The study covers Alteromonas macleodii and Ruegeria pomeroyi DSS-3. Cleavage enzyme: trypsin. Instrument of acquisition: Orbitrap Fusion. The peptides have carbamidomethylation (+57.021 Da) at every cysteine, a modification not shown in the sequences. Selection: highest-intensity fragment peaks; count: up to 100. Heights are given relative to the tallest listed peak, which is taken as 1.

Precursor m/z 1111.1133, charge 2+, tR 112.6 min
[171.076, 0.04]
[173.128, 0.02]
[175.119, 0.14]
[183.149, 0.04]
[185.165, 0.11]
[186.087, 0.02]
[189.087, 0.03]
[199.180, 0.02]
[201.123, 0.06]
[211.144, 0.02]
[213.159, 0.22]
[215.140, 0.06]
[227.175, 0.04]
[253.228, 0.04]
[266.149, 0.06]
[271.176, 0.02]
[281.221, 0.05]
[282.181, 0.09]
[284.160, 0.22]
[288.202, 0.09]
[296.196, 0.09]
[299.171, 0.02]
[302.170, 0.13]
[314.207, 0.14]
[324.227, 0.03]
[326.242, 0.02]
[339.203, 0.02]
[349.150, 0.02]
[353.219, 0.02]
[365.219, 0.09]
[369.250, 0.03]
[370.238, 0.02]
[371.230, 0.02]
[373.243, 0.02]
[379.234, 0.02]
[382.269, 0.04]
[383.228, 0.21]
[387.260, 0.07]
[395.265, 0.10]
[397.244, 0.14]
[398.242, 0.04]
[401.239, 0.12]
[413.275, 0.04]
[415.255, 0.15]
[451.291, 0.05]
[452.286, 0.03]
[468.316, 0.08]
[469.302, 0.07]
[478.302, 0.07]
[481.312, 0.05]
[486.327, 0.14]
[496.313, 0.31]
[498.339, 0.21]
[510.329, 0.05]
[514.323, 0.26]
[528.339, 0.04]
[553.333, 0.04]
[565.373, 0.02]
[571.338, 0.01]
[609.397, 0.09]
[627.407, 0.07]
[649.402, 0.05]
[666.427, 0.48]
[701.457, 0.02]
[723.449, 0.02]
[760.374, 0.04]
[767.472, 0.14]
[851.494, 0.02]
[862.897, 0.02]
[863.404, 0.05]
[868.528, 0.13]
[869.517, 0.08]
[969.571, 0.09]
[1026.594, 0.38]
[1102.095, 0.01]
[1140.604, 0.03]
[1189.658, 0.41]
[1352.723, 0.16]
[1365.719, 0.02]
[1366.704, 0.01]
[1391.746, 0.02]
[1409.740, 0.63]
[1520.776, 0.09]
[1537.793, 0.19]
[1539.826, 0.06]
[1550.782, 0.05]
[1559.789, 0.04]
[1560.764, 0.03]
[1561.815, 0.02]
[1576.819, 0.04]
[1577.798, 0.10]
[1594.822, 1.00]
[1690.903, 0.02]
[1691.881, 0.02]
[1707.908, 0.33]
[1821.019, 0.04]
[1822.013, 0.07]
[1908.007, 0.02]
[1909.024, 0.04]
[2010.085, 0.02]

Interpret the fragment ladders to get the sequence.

The precursor at m/z 1111.1133 with charge 2+ has a neutral mass of 2220.212 Da.

Here is the y series, read from the C-terminus and starting from water plus a proton (19.018):
y1 175.119: +156.101 = R
y2 288.202: +113.083 = L/I
y4 498.339: +210.137 = a gap consistent with L/I + P
y6 666.427: +168.088 = a gap consistent with A + P
y7 767.472: +101.045 = T
y8 868.528: +101.056 = T
y9 969.571: +101.043 = T
y10 1026.594: +57.023 = G
y11 1189.658: +163.064 = Y
y12 1352.723: +163.065 = Y
y13 1409.740: +57.017 = G
y14 1537.793: +128.053 = Q
y15 1594.822: +57.029 = G
y16 1707.908: +113.086 = L/I
y18 1908.007: +200.099 = a gap consistent with A + E, or L/I + S, or T + V
Going from the last y ion to the whole peptide (MH+): 313.21 = a gap, not read here

b ladder, read from the N-terminal end, beginning with a proton (1.007):
b2 213.159: +212.152 = a gap consistent with L/I + V
b3 314.207: +101.048 = T
b4 401.239: +87.032 = S
b5 514.323: +113.084 = L/I
b6 627.407: +113.084 = L/I

Together the steps give <212.152>TSLLGQGYYGTTT<168.088><210.137>LR, with each open stretch written as its mass. Mass does not tell L from I, so L stands for either.

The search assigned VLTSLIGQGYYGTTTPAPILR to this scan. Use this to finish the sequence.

- VL: calculated 212.152, observed 212.152
- PA: calculated 168.090, observed 168.088
- PI: calculated 210.137, observed 210.137
Total: 2220.215 Da calculated, 2220.212 Da from the precursor.

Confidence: 0.99
Annotated peaks: 171.076: int TS-H2O, 173.128: int SL-CO, 175.119: y1, 183.149: int PI-CO, 185.165: a2, 186.087: int GQ, 189.087: int TS, 199.180: int LI-CO, 201.123: int SL, 211.144: int PI, 213.159: b2, 215.140: int LT, 227.175: int LI, 266.149: int PAP, 271.176: y2-NH3, 282.181: int API, 284.160: int LTS-H2O, 288.202: y2, 296.196: b3-H2O, 299.171: int IGQ, 302.170: int LTS, 314.207: b3, 324.227: int PIL, 349.150: int QGY, 371.230: int SLIG, 373.243: a4, 379.234: int PAPI, 383.228: b4-H2O, 395.265: int APIL, 401.239: b4, 415.255: int LTSL, 481.312: y4-NH3, 486.327: a5, 496.313: b5-H2O, 498.339: y4, 514.323: b5, 609.397: b6-H2O, 627.407: b6, 649.402: y6-NH3, 666.427: y6, 767.472: y7, 851.494: b9-H2O, 868.528: y8, 969.571: y9, 1026.594: y10, 1189.658: y11, 1352.723: y12, 1409.740: y13, 1520.776: y14-NH3, 1537.793: y14, 1576.819: y15-H2O, 1577.798: y15-NH3, 1594.822: y15, 1707.908: y16, 1908.007: y18, 1909.024: y18 isotope